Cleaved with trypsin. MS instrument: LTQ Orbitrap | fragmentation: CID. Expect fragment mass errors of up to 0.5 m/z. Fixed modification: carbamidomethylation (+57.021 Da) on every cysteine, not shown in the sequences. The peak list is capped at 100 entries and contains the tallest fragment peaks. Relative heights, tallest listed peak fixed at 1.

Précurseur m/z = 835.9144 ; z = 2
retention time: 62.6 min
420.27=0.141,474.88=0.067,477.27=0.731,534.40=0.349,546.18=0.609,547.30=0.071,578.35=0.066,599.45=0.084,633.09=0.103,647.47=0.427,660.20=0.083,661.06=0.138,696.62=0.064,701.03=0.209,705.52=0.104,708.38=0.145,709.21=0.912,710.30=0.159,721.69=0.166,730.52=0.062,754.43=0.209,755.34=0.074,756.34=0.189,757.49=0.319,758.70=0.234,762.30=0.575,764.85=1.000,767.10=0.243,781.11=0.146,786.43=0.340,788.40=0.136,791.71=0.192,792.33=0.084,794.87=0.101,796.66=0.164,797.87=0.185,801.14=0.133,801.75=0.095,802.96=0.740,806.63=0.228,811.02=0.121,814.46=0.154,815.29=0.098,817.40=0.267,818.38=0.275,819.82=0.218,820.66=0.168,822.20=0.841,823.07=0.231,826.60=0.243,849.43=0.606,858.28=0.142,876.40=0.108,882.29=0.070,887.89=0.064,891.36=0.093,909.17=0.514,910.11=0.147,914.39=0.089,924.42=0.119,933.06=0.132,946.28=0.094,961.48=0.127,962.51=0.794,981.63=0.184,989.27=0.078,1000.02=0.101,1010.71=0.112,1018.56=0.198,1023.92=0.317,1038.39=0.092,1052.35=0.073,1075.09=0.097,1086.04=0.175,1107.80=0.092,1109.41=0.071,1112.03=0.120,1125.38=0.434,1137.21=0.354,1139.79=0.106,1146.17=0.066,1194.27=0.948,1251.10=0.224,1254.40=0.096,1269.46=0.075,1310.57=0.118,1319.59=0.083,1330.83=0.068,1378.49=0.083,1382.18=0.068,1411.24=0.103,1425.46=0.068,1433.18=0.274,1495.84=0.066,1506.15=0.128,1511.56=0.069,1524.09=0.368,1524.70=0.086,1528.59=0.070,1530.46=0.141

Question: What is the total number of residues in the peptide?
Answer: Residue count: 15.

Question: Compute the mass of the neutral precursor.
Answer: Computed: 1669.814 Da. Method: (m/z − 1.00728) × 2.

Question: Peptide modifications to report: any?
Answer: Modified: yes (carbamylation on the N-terminus).

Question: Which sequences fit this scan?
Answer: [+43.0058]-VFANAYLSDLGGCIK (very likely)

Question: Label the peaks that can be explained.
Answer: {"y3 +CIK": 420.27, "y4 +G": 477.27, "y5 +G": 534.40, "y6 +L": 647.47, "y7 +D": 762.30, "y8 +S": 849.43, "y9 +L": 962.51, "y10 +Y": 1125.38, "y12 +NA": 1310.57, "y14 +FA": 1528.59, "y14^2": 764.85, "b5": 546.18, "b6 +Y": 709.21, "b7 +L": 822.20, "b8 +S": 909.17, "b11 +DLG": 1194.27, "b14 +GCI": 1524.70, "y14-NH3": 1511.56, "b8-H2O": 891.36, "a10": 1109.41, "b5+i": 547.30, "b6+i": 710.30, "b7+i": 823.07, "b8+i": 910.11}

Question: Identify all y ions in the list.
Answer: y3, y4, y5, y6, y7, y8, y9, y10, y12 and y14.